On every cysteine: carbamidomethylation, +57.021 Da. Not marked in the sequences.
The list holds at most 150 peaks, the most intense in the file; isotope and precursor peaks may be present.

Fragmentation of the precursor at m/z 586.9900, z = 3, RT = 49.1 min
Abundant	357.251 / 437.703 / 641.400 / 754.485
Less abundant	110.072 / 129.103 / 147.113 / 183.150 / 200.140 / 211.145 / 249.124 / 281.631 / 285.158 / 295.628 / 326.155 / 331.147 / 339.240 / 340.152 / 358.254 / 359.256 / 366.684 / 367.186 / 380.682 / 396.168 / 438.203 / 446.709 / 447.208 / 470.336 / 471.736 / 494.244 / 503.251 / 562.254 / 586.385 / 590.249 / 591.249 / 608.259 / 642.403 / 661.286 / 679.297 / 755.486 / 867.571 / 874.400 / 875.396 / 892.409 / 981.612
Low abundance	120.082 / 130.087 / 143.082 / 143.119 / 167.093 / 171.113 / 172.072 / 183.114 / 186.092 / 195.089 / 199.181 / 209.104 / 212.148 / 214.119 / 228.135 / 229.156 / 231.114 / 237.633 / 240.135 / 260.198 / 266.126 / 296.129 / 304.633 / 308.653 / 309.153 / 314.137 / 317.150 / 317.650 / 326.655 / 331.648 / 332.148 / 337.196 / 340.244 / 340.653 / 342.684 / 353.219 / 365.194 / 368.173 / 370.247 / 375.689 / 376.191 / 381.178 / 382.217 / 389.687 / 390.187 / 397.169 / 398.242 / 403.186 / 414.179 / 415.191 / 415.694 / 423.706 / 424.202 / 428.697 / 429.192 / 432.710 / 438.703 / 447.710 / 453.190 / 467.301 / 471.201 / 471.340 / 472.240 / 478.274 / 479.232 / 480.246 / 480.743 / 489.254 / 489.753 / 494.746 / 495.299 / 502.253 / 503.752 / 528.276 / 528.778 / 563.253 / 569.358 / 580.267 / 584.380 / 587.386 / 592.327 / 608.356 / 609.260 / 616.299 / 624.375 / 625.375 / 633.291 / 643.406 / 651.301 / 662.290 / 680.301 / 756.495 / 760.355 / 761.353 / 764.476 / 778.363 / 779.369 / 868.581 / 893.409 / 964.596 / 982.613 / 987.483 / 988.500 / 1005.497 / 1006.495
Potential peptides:
1. EFHGHAVNLLGNLPLK, probability 90%
Chemical formula: C81H127N23O21
Theoretical neutral mass: 1757.9577 Da
Explained intensity: 78%
Backbone bonds with an ion: 13 of 15
Neutral mass: 1757.948 Da
Fragment annotation:
y1	147.113
y2	260.198
y3	357.251
y4	470.336
y5	584.380
y6	641.400
y7	754.485
y8	867.571
y9	981.612
b3	414.179
b4	471.201
b5	608.259
b5++	304.633
b6	679.297
b6++	340.152
b7	778.363
b7++	389.687
b8	892.409
b8++	446.709
b9	1005.497
b9++	503.251
y1-H2O	129.103
y1-NH3	130.087
y3-H2O	339.240
y6-NH3	624.375
y9-NH3	964.596
b3-H2O	396.168
b4-H2O	453.190
b5-H2O	590.249
b5-H2O++	295.628
b6-H2O	661.286
b6-H2O++	331.147
b7-H2O	760.355
b7-H2O++	380.682
b8-H2O	874.400
b8-H2O++	437.703
b9-H2O	987.483
b9-H2O++	494.244
a2	249.124
a5	580.267
a6	651.301
internal-AV-CO	143.119
internal-HG-CO	167.093
internal-AV	171.113
internal-GN	172.072
internal-LP-CO	183.150
internal-HG	195.089
internal-NL-CO	200.140
internal-HA	209.104
internal-LP	211.145
internal-VN	214.119
internal-NL	228.135
internal-GHA	266.126
internal-AVN	285.158
internal-HGH	332.148
internal-GHAV	365.194
internal-AVNL	398.242
internal-HGHA	403.186
immonium H	110.072
immonium F	120.082
internal-LP isotope	212.148
b5-H2O++ isotope	296.129
b6-H2O++ isotope	331.648
y3-H2O isotope	340.244
b6++ isotope	340.653
y3 isotope	358.254
y3 2nd isotope	359.256
b7++ isotope	390.187
b3-H2O isotope	397.169
b8-H2O++ isotope	438.203
b8-H2O++ 2nd isotope	438.703
b8++ isotope	447.208
b8++ 2nd isotope	447.710
y4 isotope	471.340
b9-H2O++ isotope	494.746
b9++ isotope	503.752
b5-H2O isotope	591.249
b5 isotope	609.260
y6 isotope	642.403
y6 2nd isotope	643.406
b6-H2O isotope	662.290
b6 isotope	680.301
y7 isotope	755.486
y7 2nd isotope	756.495
b7-H2O isotope	761.353
b7 isotope	779.369
y8 isotope	868.581
b8-H2O isotope	875.396
b8 isotope	893.409
y9 isotope	982.613
b9 isotope	1006.495

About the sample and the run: Sample source (organism): Homo sapiens. Fragmentation: HCD.